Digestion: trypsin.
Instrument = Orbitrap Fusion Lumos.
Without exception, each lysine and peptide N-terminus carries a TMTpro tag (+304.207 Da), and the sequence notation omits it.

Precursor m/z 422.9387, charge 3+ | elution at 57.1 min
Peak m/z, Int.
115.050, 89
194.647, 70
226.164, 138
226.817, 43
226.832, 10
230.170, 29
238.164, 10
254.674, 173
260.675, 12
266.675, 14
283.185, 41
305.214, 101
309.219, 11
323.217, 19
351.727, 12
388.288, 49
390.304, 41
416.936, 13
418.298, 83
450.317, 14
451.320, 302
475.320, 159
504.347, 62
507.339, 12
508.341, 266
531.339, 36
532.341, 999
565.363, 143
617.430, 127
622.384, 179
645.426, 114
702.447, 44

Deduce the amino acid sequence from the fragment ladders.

The precursor ion at m/z 422.9387 carries charge 3+, so its neutral mass is 1265.794 Da.

Stepping through the y ions from the C-terminus, beginning from water plus a proton (19.018):
y1 451.320: +432.302 = K(+304.21)
y2 508.341: +57.021 = G
y3 565.363: +57.022 = G
y4 622.384: +57.021 = G
Spacing between the final y ion and MH+: 644.42 = residues not identified by this step

b-ion ladder, read starting at the N-terminus, from a single proton (1.007):
b1 418.298: +417.291 = L/I with the terminal +304.21
b2 475.320: +57.022 = G
b3 532.341: +57.021 = G
b4 645.426: +113.085 = L/I
b5 702.447: +57.021 = G
Step from the final b ion to the whole peptide (MH+ - H2O): 546.34 = a mass that would fit K(+304.21) + N

For the matched peptide, LGGLGGGK, the calculated mass is 1265.795 Da. The mass differences alone cannot distinguish L from I.

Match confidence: high
Assignments: {"b3": 532.341, "y1": 451.320, "y2": 508.341, "y4": 622.384, "y2(2+)": 254.674, "b2": 475.320, "y3": 565.363, "y1(2+)": 226.164, "a4": 617.430, "b4": 645.426, "tag ion": 305.214, "internal-GG": 115.050, "b1": 418.298, "a3": 504.347, "b5": 702.447, "y3(2+)": 283.185, "a1": 390.304, "p-H2O(3+)": 416.936}